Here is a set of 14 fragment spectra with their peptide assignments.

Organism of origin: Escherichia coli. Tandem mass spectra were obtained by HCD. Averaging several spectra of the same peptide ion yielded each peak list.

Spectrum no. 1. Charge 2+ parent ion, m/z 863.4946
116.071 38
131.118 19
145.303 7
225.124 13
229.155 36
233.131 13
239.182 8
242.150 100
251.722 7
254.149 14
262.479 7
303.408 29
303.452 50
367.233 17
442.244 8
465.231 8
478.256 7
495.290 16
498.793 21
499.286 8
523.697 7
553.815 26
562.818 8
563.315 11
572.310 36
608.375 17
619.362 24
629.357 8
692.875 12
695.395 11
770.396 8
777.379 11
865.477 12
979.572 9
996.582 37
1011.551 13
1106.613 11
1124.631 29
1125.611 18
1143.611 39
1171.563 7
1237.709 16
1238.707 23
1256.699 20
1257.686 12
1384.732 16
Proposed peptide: IQPGVLSGSATLLM(+15.99)ILP (near certain)
Backbone bonds with an ion: 10 of 16
Assigned peaks:
242.150 b2
116.071 y1
229.155 y2
1124.631 b12
1238.707 b13 iso1
367.233 int(PGVL)
608.375 b6
1384.732 b14
1237.709 b13
495.290 b5
254.149 int(PGV)
1011.551 b11
225.124 b2-NH3
1106.613 b12-H2O
695.395 b7
478.256 b5-NH3

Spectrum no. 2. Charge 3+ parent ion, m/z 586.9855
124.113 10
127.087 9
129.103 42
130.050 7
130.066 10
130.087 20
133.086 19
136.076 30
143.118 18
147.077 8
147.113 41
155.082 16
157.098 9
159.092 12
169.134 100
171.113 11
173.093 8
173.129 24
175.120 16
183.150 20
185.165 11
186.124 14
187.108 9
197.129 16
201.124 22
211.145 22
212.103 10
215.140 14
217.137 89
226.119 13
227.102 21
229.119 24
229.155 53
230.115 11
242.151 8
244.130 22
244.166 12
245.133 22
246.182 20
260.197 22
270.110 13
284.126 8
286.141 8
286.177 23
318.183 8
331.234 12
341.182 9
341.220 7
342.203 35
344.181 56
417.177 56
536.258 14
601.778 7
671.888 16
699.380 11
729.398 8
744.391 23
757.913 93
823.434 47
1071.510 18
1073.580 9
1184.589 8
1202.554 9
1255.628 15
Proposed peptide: IMGDATRGEEAIALALK (very likely)
Backbone bonds with an ion: 7 of 16
Assigned peaks:
757.913 y15²⁺
217.137 a2
417.177 b4
823.434 y16²⁺
129.103 y1-H2O
147.113 y1
260.197 y2
245.133 b2
130.087 y1-NH3
671.888 y13²⁺
331.234 y3
729.398 y14²⁺

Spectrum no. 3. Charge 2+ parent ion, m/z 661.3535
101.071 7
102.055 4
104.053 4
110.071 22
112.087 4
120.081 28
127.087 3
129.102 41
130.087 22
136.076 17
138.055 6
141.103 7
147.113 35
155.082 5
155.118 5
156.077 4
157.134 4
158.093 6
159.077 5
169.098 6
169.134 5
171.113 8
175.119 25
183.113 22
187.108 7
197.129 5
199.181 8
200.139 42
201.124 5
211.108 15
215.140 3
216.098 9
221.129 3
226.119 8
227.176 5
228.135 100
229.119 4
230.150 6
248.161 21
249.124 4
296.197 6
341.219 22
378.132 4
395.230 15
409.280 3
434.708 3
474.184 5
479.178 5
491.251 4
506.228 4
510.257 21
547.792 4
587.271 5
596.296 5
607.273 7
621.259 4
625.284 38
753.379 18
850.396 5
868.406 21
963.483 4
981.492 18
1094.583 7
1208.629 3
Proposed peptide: INLLDKN(+0.98)DFTK (near certain)
Backbone bonds with an ion: 10 of 10
Assigned peaks:
228.135 b2
200.139 a2
129.102 y1-H2O
625.284 y5
147.113 y1
120.081 immonium F
130.087 y1-NH3
341.219 b3
868.406 y7
248.161 y2
510.257 y4
753.379 y6
981.492 y8
395.230 y3
211.108 b2-NH3
199.181 int(LL-CO)
607.273 y5-H2O
1094.583 y9
230.150 y2-H2O
201.124 int(LD-CO)
474.184 int(DKN(+0.98)D)
479.178 int(N(+0.98)DFT)
850.396 y7-H2O
227.176 int(LL)
596.296 y10-NH3²⁺
506.228 int(KN(+0.98)DF)
491.251 y8²⁺
547.792 y9²⁺
249.124 int(FT)
229.119 int(LD)
963.483 y8-H2O
378.132 int(N(+0.98)DF)
1208.629 y10
221.129 int(FT-CO)
434.708 y7²⁺

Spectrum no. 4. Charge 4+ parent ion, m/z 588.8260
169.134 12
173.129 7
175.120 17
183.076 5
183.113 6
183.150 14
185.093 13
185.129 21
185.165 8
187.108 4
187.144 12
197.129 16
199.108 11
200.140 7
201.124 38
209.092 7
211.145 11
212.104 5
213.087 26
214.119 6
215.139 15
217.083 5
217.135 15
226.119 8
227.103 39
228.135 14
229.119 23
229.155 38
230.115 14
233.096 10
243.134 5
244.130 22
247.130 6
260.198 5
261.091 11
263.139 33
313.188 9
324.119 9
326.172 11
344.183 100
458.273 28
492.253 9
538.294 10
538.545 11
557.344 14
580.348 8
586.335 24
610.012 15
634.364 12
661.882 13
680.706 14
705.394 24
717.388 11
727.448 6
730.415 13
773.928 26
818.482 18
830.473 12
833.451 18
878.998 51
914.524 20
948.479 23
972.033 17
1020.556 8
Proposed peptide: IAQPDAPLSHYIYRPTLQIR (near certain)
Backbone bonds with an ion: 12 of 19
Assigned peaks:
878.998 y14²⁺
773.928 y12²⁺
586.335 y14³⁺
185.129 b2
914.524 y15²⁺
175.120 y1
972.033 y16²⁺
610.012 y15³⁺
680.706 y17³⁺
661.882 y10²⁺
730.415 y11²⁺
830.473 y13²⁺
313.188 b3
1020.556 y17²⁺
580.348 y9²⁺
727.448 y6

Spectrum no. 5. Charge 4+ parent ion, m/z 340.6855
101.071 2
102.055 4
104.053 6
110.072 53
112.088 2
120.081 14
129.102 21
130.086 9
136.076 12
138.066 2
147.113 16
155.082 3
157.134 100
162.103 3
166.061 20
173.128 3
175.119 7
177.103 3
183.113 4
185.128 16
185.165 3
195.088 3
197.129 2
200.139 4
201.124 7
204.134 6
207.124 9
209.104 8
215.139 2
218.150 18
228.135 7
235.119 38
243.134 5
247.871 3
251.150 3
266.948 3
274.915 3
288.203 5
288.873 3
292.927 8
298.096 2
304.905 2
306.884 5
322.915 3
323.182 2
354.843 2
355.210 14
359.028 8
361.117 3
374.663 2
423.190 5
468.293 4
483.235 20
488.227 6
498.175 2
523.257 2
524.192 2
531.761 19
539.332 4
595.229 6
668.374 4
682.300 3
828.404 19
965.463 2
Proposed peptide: IAIPHC(+57.02)EAIHAK (near certain)
Backbone bonds with an ion: 10 of 11
Assigned peaks:
157.134 a2
110.072 immonium H
235.119 int(PH)
129.102 y1-H2O
483.235 y8²⁺
828.404 y7
531.761 y9²⁺
218.150 y2
185.128 b2
147.113 y1
355.210 y3
130.086 y1-NH3
207.124 int(PH-CO)
209.104 int(HA)
201.124 y2-NH3
595.229 int(PHC(+57.02)EA)
668.374 y6
468.293 y4
102.055 immonium E
200.139 y2-H2O
539.332 y5
361.117 int(C(+57.02)EA)
251.150 int(IH)
965.463 y8
498.175 int(HC(+57.02)EA)
354.843 y9³⁺
298.096 int(HC(+57.02))
524.192 int(PHC(+57.02)E)

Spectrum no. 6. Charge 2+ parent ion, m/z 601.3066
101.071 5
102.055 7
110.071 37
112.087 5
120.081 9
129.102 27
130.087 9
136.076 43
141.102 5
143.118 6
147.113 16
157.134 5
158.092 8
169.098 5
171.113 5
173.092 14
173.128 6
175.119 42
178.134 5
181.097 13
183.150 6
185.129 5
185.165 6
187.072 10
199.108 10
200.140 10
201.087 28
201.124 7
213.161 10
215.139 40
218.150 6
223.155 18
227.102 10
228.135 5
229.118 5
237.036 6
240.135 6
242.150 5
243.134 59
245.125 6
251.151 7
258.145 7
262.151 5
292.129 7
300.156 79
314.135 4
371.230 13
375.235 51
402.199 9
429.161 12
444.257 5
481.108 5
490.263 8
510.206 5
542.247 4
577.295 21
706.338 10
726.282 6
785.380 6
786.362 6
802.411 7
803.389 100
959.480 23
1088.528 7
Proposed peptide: IEGVPESN(+0.98)ISR (near certain)
Backbone bonds with an ion: 10 of 10
Assigned peaks:
803.389 y7
300.156 b3
243.134 b2
375.235 y3
175.119 y1
215.139 a2
959.480 y9
577.295 y5
429.161 int(PESN(+0.98))
706.338 y6
227.102 int(PE)
199.108 int(PE-CO)
187.072 int(EG)
402.199 y7²⁺
490.263 y4
158.092 y1-NH3
102.055 immonium E
201.124 int(IS)
1088.528 y10
786.362 y7-NH3
785.380 y7-H2O
173.128 int(IS-CO)
245.125 y2-NH3
262.151 y2
112.087 immonium R-NH3
229.118 int(N(+0.98)I)
542.247 int(PESN(+0.98)I)
314.135 int(PES)

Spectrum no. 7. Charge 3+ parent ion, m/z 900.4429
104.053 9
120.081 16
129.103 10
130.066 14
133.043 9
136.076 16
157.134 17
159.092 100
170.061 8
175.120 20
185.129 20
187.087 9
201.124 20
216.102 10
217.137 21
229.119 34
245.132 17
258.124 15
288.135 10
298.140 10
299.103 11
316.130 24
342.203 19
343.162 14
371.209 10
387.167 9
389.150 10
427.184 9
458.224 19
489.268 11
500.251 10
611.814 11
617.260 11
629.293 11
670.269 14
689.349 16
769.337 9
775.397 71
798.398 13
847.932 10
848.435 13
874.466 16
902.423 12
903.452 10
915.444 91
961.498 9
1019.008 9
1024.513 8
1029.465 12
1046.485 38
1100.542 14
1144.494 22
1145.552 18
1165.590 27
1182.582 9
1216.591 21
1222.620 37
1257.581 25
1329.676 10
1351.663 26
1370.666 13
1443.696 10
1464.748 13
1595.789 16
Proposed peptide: IAWEYDVQVMIEGPGHVPMQMIR (near certain)
Backbone bonds with an ion: 14 of 22
Assigned peaks:
159.092 immonium W
775.397 y6
1222.620 y11
1165.590 y10
1351.663 y12
316.130 int(WE)
217.137 int(MI-CO)
175.120 y1
185.129 b2
245.132 int(MI)
157.134 a2
136.076 immonium Y
874.466 y7
1595.789 y14
258.124 int(AW)
1100.542 y19²⁺
343.162 int(DVQ)
1464.748 y13
798.398 y14²⁺
848.435 y15²⁺ iso1
611.814 y11²⁺
847.932 y15²⁺
371.209 b3
903.452 y16-NH3²⁺
288.135 int(WE-CO)
500.251 b4
961.498 y17²⁺
387.167 int(AWE)
104.053 immonium M
1019.008 y18²⁺

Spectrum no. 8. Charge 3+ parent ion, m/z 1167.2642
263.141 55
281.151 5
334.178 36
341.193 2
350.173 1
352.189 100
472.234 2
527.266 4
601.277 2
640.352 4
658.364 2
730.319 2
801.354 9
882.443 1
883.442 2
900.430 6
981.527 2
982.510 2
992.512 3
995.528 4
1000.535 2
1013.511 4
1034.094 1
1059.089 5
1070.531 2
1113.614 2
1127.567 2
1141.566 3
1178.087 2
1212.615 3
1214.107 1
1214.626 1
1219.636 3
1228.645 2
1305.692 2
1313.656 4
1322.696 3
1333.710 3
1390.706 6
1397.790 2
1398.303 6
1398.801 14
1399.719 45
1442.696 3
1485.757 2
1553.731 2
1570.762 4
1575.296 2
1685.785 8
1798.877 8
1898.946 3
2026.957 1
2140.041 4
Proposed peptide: IKAMMKLGAMATINQVIDQETAQLVAEEMGHK (very likely)
Backbone bonds with an ion: 15 of 31
Assigned peaks:
801.354 y7
1798.877 y16
1685.785 y15
900.430 y8
1390.706 y26-NH3²⁺
1570.762 y14
2140.041 y19
1313.656 y12
1013.511 y9
1442.696 y13
1212.615 y11
1141.566 y10
601.277 y5
730.319 y6
1553.731 y14-NH3
472.234 y4
1070.531 y19²⁺
341.193 y3

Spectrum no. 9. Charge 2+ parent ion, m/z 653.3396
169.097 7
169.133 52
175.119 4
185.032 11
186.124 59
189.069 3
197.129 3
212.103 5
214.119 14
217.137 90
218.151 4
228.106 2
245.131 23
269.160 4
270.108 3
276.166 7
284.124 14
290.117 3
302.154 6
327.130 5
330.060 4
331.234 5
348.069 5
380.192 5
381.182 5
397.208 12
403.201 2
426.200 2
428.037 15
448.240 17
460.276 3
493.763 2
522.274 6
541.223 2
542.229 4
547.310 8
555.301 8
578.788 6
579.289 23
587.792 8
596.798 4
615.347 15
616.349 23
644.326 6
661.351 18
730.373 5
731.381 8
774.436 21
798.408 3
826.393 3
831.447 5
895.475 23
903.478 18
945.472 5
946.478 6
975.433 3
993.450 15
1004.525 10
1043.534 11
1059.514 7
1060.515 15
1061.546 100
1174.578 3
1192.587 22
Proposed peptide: IMGTELNSELAK (near certain)
Backbone bonds with an ion: 10 of 11
Assigned peaks:
1061.546 y10
217.137 a2
245.131 b2
1192.587 y11
774.436 y7
903.478 y8
661.351 y6
1043.534 y10-H2O
1004.525 y9
587.792 y11-H2O²⁺
547.310 y5
302.154 b3
522.274 y10-H2O²⁺
331.234 y3
218.151 y2
596.798 y11²⁺
189.069 int(MG)
1174.578 y11-H2O
460.276 y4
290.117 int(MGT)
403.201 b4
493.763 y9-H2O²⁺

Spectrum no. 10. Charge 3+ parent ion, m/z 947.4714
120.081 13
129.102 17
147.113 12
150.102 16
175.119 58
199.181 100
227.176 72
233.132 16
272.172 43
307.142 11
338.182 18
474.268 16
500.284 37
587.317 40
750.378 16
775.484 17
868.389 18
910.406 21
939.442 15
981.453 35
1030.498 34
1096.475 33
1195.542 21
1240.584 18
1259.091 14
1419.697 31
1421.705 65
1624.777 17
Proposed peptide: IHSEEDERPIGRLLVDAC(+57.02)YSPVER (very likely)
Backbone bonds with an ion: 10 of 23
Assigned peaks:
199.181 int(LL-CO)
227.176 int(LL)
1421.705 y12
175.119 y1
587.317 y5
500.284 y4
981.453 y8
1096.475 y9
1419.697 b12
1195.542 y10
910.406 y7
338.182 b3
750.378 y6

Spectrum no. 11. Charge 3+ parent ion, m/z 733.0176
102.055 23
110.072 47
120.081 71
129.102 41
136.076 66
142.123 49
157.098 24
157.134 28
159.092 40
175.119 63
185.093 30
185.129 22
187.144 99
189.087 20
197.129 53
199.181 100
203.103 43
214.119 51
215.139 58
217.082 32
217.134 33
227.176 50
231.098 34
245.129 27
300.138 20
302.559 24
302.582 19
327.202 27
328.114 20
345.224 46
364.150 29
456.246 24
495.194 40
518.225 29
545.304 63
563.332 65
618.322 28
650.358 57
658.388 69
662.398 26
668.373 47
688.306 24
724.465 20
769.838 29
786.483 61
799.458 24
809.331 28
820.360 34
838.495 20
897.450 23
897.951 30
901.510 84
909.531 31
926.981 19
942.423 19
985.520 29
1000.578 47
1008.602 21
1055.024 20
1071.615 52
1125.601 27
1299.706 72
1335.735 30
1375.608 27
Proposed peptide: IISPFTYC(+57.02)DDGEHVGAFIR (near certain)
Backbone bonds with an ion: 10 of 18
Assigned peaks:
199.181 a2
120.081 immonium F
136.076 immonium Y
563.332 y5
175.119 y1
227.176 b2
110.072 immonium H
820.360 y14²⁺
985.520 y9
769.838 y13²⁺
1375.608 y12
662.398 y6
688.306 y12²⁺
799.458 y7
102.055 immonium E
942.423 y16²⁺

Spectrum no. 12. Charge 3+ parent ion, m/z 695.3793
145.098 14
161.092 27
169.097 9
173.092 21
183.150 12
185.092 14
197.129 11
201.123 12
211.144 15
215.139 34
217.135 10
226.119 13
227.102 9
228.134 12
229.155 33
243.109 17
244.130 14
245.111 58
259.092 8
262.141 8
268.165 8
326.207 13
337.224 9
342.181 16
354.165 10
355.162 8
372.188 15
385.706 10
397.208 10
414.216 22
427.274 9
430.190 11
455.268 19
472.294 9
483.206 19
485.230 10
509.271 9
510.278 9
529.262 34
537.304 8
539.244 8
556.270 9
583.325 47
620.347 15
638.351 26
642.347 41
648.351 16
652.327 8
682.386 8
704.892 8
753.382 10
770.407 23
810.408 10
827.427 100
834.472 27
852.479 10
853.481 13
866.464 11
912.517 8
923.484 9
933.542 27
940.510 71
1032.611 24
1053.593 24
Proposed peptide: KADDVIQGIINQLEALTTAA (near certain)
Backbone bonds with an ion: 11 of 19
Assigned peaks:
827.427 b8
940.510 b9
642.347 b6
529.262 b5
161.092 y2
1053.593 b10
770.407 b7
414.216 b8²⁺
648.351 b12²⁺
244.130 y3-H2O
430.190 b4
485.230 int(NQLE)
753.382 b7-NH3
385.706 b7²⁺
923.484 b9-NH3
704.892 b13²⁺
262.141 y3
912.517 a9

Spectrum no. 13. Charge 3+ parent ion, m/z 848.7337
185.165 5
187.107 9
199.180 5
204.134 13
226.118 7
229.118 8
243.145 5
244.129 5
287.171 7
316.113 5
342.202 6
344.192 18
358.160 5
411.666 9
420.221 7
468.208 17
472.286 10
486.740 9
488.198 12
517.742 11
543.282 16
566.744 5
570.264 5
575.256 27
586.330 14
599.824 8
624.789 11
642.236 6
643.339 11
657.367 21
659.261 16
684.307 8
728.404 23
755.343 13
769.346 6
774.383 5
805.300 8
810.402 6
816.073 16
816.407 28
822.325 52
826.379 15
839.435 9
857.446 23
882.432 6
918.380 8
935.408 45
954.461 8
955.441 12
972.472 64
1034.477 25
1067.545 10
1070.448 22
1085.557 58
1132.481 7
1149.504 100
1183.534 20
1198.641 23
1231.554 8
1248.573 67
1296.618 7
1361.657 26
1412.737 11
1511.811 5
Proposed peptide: KDEDGNYLVDVILDEAANKGT(+79.97)GK (near certain)
Backbone bonds with an ion: 15 of 22
Assigned peaks:
1149.504 b10
1248.573 b11
972.472 y10-H3PO4
1085.557 y11-H3PO4
822.325 b7
935.408 b8
816.407 parent-H3PO4³⁺ iso1
575.256 b10²⁺
1361.657 b12
1034.477 b9
1198.641 y12-H3PO4
857.446 y9-H3PO4
728.404 y8-H3PO4
1070.448 y10
657.367 y7-H3PO4
1183.534 y11
344.192 y4-H3PO4
468.208 b8²⁺
659.261 b6
816.073 parent-H3PO4³⁺
543.282 y11-H3PO4²⁺
826.379 y8
586.330 y6-H3PO4
755.343 y7
204.134 y2
488.198 b4
1412.737 y14-H3PO4
624.789 b11²⁺
517.742 b9²⁺
472.286 y5-H3PO4
486.740 y10-H3PO4²⁺
411.666 b7²⁺
187.107 y2-NH3
918.380 b8-NH3
805.300 b7-NH3
684.307 y6
599.824 y12-H3PO4²⁺
229.118 int(LD)
1231.554 b11-NH3
226.118 b2-H2O
1132.481 b10-NH3
1296.618 y12
287.171 y3-H3PO4
642.236 b6-NH3
342.202 int(ILD)
244.129 b2
570.264 y5
566.744 b10-NH3²⁺
1511.811 y15-H3PO4
358.160 int(LDE)
316.113 int(DEA)
243.145 int(NK)

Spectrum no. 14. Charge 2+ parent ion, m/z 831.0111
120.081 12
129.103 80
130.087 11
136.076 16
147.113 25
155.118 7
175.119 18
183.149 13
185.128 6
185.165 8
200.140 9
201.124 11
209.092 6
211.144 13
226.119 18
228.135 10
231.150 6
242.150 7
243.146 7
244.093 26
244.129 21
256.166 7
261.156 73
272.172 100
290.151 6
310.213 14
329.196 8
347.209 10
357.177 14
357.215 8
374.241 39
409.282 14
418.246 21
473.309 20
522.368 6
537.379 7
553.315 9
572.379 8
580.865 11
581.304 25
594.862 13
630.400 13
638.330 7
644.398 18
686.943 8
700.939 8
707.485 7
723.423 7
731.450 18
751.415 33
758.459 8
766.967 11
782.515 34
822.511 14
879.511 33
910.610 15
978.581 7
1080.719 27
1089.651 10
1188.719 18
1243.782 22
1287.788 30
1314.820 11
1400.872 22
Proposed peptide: KAFAYGLKPIVVINK (near certain)
Backbone bonds with an ion: 13 of 14
Assigned peaks:
129.103 y1-H2O
261.156 y2
374.241 y3
782.515 y7
751.415 b7
879.511 b8
1287.788 b12
1080.719 y10
147.113 y1
581.304 b5
1400.872 b13
1243.782 y11
244.129 y2-NH3
418.246 b4
473.309 y4
731.450 y13²⁺
644.398 b12²⁺
1188.719 b11
136.076 immonium Y
910.610 y8
310.213 int(PIV)
409.282 int(PIVV)
183.149 int(PI-CO)
594.862 b11²⁺
211.144 int(PI)
120.081 immonium F
130.087 y1-NH3
766.967 y14²⁺
1314.820 y12
347.209 b3
1089.651 b10
228.135 int(IN)
553.315 a5
200.140 b2
700.939 b13²⁺
357.215 y3-NH3
329.196 b3-H2O
758.459 y14-NH3²⁺
572.379 y5
723.423 a7
638.330 b6
243.146 y2-H2O
290.151 int(AFA)
522.368 int(PIVVI)